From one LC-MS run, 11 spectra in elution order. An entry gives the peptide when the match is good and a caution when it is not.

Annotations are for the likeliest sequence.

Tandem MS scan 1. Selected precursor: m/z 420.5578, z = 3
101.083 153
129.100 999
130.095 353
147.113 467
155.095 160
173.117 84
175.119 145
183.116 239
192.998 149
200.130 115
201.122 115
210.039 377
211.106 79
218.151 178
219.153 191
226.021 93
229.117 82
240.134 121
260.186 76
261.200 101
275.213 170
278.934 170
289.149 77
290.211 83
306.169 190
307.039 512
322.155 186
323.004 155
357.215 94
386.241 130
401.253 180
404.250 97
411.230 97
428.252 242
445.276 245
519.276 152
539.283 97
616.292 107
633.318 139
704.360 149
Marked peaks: 147.11 y1 | 275.21 y2 | 357.22 b3 | 386.24 y3-H2O | 404.25 y3 | 411.23 b4-NH3 | 428.25 b4 | 519.28 y4 | 539.28 b5-NH3 | 616.29 y5-NH3 | 633.32 y5 | 704.36 y6
Peptide: KVEAQANDEKK (confident, 99%)
Bonds covered: 8 of 10 | Protein match: Small ribosomal subunit protein uS19 (rpsS, P0A4B5) | Species: Streptococcus pneumoniae | Neutral mass: 1258.652 Da

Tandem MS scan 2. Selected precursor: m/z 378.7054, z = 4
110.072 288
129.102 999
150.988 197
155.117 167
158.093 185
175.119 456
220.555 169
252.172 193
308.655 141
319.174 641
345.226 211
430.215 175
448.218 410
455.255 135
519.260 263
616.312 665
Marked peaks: 110.07 immonium H | 158.09 y1-NH3 | 175.12 y1 | 308.66 y6(2+) | 319.17 y3 | 430.22 y4-H2O | 448.22 y4 | 519.26 y5 | 616.31 y6
Peptide: M(ox)KLHELKPAEGSR (fairly confident, 90%)
Bonds covered: 5 of 12 | Protein match: Large ribosomal subunit protein uL15 (rplO, Q97SU3) | Species: Streptococcus pneumoniae | Neutral mass: 1510.792 Da

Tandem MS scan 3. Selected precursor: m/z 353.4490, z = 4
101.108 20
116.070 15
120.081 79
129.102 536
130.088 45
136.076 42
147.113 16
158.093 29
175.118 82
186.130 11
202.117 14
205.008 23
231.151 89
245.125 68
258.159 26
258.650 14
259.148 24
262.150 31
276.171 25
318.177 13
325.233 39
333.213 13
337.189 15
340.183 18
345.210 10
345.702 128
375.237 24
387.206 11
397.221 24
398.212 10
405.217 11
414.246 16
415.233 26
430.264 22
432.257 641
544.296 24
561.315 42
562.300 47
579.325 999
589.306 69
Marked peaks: 101.11 a1 | 120.08 immonium F | 129.10 y1-H2O | 130.09 y1-NH3 | 136.08 immonium Y | 147.11 y1 | 333.21 y3 | 397.22 b3-NH3 | 414.25 b3 | 430.26 y4 | 561.32 b4
Peptide: KREFYEKPSVK (fairly confident, 90%)
Bonds covered: 5 of 10 | Protein match: Small ribosomal subunit protein bS21 (rpsU, P66524) | Species: Streptococcus pneumoniae | Neutral mass: 1409.767 Da

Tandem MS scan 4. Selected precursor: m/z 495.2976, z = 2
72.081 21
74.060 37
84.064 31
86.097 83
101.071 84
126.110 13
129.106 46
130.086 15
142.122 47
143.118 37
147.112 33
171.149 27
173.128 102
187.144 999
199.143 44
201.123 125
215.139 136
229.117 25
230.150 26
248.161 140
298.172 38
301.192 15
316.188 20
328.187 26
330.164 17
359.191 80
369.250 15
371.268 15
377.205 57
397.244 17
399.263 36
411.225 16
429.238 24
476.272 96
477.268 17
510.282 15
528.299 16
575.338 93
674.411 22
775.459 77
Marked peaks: 72.08 immonium V | 74.06 a1 | 86.10 immonium L/I | 130.09 y1-NH3 | 147.11 y1 | 171.15 VV-CO internal | 173.13 TV-CO internal | 187.14 a2 | 199.14 VV internal | 201.12 TV internal | 215.14 b2 | 229.12 VE internal | 230.15 y2-H2O | 248.16 y2 | 298.17 b3-H2O | 316.19 b3 | 328.19 VVE internal | 330.16 VET internal | 359.19 y3-H2O | 377.21 y3 | 397.24 b4-H2O | 399.26 TVVV internal | 429.24 VVET internal | 476.27 y4 | 575.34 y5 | 674.41 y6 | 775.46 y7
Peptide: TITVVVETK (confident, 99%)
Bonds covered: 7 of 8 | Protein match: Small ribosomal subunit protein uS17 (rpsQ, P0A4B3) | Species: Streptococcus pneumoniae | Neutral mass: 988.581 Da

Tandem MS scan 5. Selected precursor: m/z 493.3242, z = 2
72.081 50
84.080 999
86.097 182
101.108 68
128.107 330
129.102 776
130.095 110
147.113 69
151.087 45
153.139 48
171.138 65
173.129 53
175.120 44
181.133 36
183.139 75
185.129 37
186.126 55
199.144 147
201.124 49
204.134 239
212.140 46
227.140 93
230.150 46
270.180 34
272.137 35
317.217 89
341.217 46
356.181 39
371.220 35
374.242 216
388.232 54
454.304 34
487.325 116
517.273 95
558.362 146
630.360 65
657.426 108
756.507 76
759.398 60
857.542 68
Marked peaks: 72.08 immonium V | 84.08 immonium K-NH3 | 86.10 immonium L/I | 101.11 a1 | 129.10 y1-H2O | 147.11 y1 | 186.13 y2-H2O | 204.13 y2 | 212.14 b2-H2O | 230.15 b2 | 270.18 VVA internal | 317.22 y3 | 341.22 VALG internal | 374.24 y4 | 487.33 y5 | 558.36 y6 | 657.43 y7 | 756.51 y8 | 857.54 y9
Peptide: KTVVALGLGK (confident, 99%)
Bonds covered: 9 of 9 | Protein match: Large ribosomal subunit protein uL30 (rpmD, Q97SU4) | Species: Streptococcus pneumoniae | Neutral mass: 984.634 Da

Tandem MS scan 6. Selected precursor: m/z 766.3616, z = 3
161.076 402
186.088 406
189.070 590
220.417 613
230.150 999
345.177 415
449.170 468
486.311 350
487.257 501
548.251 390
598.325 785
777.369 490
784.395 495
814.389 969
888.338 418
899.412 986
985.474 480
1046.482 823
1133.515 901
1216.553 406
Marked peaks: 186.09 GQ internal | 230.15 b2 | 345.18 b3 | 598.33 y5 | 777.37 b7 | 784.40 y7 | 899.41 y8 | 1046.48 y9 | 1133.52 y10 | 1216.55 y11-H2O
Peptide: TKDFEGVTGQTSFDADHNTVK (fairly confident, 90%)
Bonds covered: 8 of 20 | Protein match: Branched-chain amino acid ABC transporter, amino acid-binding protein (livJ, A0A0H2UPD6) | Species: Streptococcus pneumoniae | Neutral mass: 2296.063 Da

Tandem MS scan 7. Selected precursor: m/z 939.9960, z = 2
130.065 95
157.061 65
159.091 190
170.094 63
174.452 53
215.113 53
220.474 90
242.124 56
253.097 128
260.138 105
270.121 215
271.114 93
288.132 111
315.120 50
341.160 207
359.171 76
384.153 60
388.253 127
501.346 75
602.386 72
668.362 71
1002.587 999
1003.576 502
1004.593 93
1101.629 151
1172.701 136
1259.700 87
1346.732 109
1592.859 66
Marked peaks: 159.09 immonium W | 260.14 a2 | 270.12 b2-H2O | 288.13 b2 | 341.16 b3-H2O | 359.17 b3 | 388.25 y4 | 501.35 y5 | 602.39 y6 | 1002.59 y10 | 1172.70 y12 | 1259.70 y13 | 1346.73 y14
Peptide: WTASSSSAVPTTTTLAGLK (confident, 99%)
Bonds covered: 9 of 18 | Protein match: Amino acid ABC transporter, amino acid-binding protein/permease protein (SP_1241, A0A0H2UQ91) | Species: Streptococcus pneumoniae | Neutral mass: 1877.977 Da

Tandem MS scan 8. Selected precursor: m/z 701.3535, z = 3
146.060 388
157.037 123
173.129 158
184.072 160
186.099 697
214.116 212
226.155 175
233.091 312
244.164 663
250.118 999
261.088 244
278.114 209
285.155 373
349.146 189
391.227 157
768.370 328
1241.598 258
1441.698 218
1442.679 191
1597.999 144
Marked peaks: 214.12 NV internal | 226.16 y2-H2O | 244.16 y2 | 250.12 a2 | 261.09 b2-NH3 | 278.11 b2 | 285.16 ANV internal | 349.15 b3 | 391.23 y3 | 768.37 y6 | 1241.60 y10 | 1441.70 y12
Peptide: NYANVVTVTEKDFTEFPK (fairly confident, 90%)
Bonds covered: 7 of 17 | Protein match: Cell shape-determining protein (SP_1548, A0A0H2UR15) | Species: Streptococcus pneumoniae | Neutral mass: 2101.039 Da

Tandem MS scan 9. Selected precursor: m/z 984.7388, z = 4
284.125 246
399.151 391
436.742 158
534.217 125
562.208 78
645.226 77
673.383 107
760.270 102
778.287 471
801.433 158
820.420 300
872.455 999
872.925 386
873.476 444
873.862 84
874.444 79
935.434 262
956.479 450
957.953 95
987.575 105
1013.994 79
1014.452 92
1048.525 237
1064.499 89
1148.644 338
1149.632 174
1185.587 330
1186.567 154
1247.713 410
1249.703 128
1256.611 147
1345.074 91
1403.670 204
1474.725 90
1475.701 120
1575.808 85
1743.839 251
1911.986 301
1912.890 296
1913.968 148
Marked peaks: 284.13 PAD internal | 399.15 PADD internal | 436.74 b9(2+) | 673.38 b7 | 801.43 b8 | 820.42 y7 | 935.43 y8 | 956.48 y18(2+) | 1013.99 y19(2+) | 1048.53 y9 | 1064.50 y20(2+) | 1148.64 b11 | 1185.59 y10 | 1247.71 b12 | 1256.61 y11 | 1403.67 y12 | 1474.73 y13 | 1743.84 y16 | 1911.99 y18
Peptide: KGSVTSIQAIYVPADDYTDPAPATAFAHLDSTTNLER (fairly confident, 90%)
Bonds covered: 16 of 36 | Protein match: ATP synthase subunit beta (atpD, Q97PT6) | Species: Streptococcus pneumoniae | Neutral mass: 3934.926 Da

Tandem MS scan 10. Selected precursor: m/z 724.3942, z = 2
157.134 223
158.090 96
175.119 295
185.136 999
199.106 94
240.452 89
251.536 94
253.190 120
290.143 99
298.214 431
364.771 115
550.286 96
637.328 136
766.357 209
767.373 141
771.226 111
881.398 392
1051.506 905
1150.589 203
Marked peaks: 157.13 a2 | 158.09 y1-NH3 | 175.12 y1 | 290.14 y2 | 298.21 b3 | 637.33 y5 | 881.40 y7 | 1051.51 y9 | 1150.59 y10
Peptide: LALVGIDESLFDR (confident, 99%)
Bonds covered: 6 of 12 | Protein match: Energy-coupling factor transporter ATP-binding protein EcfA2 (ecfA2, Q97N51) | Species: Streptococcus pneumoniae | Neutral mass: 1446.774 Da

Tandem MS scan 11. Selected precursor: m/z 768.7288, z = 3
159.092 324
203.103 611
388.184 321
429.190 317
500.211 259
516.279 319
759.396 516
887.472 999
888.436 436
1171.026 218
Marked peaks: 159.09 immonium W | 203.10 b2 | 388.18 b4 | 516.28 PTGFI internal | 759.40 y7 | 887.47 y9
Peptide: TTGQPTGFIWNTIGAPMAEAIK (tentative, 60%) / anything else (tentative, 40%)
Neutral mass: 2303.165 Da

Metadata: The sample material stems from Streptococcus pneumoniae TIGR4. Sample conditions: strain: TIGR4; material: purified 70S ribosome; genotype: wild type; extract: in-gel trypsin digest, three gel slices. The proteins had been digested by trypsin. The instrument was Q Exactive HF.